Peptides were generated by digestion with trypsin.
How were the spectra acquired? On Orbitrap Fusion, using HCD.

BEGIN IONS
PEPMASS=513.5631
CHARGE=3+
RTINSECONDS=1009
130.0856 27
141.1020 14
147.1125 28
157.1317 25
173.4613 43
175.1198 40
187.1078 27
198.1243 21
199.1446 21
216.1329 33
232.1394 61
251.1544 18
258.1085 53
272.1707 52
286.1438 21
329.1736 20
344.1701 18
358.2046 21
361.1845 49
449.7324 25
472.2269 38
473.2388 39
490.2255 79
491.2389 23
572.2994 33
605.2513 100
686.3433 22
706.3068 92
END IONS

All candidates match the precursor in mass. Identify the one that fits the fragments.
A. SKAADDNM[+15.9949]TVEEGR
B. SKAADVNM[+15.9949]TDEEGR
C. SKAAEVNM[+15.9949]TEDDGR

Answer: B

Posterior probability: 0.99
Assigned peaks: 175.1198 (y1), 198.1243 (b2-18), 216.1329 (b2), 232.1394 (y2), 258.1085 (int(AAD)), 358.2046 (b4), 361.1845 (y3), 473.2388 (b5), 490.2255 (y4), 572.2994 (b6), 605.2513 (y5), 686.3433 (b7), 706.3068 (y6)